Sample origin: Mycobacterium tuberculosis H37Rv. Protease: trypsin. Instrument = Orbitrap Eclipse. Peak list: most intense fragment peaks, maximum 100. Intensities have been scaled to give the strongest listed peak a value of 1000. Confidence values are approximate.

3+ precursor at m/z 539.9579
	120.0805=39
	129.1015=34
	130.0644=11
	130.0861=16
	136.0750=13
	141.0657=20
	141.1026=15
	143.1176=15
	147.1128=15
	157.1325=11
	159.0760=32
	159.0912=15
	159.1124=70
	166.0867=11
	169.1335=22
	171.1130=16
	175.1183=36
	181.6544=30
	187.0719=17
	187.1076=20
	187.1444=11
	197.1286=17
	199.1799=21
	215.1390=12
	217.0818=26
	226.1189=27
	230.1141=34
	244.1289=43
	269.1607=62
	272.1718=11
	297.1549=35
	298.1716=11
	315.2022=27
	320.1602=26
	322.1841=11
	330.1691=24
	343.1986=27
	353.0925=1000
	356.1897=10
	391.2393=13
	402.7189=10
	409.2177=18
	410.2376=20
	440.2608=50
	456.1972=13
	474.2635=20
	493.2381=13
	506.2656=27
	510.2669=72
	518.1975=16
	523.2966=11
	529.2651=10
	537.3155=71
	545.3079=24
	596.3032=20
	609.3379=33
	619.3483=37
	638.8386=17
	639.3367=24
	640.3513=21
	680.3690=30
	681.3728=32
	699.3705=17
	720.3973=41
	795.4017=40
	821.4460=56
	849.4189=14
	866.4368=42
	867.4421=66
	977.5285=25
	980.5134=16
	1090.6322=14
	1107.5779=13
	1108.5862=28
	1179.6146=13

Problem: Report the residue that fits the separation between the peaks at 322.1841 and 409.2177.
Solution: The distance between the peaks is 87.0336, which fits the residue mass of serine (S), 87.0320.

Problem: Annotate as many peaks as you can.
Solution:
y4: 510.27
a2: 159.11
b3: 244.13
y8: 866.44
y7: 795.40
imm(F): 120.08
y1: 175.12
int. PAGA: 297.15
y5: 609.34
y6: 680.37
b13: 1108.59
b4: 343.20
a4: 315.20
b3-H2O: 226.12
b8: 639.34
int. PAGAI: 410.24
b2: 187.11
y3: 409.22
y8-NH3: 849.42
y4-NH3: 493.24
y11: 1107.58
y2: 322.18

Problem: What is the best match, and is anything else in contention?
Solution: SVGVPAGAIADAVTSFR
Estimated confidence: secure, 99%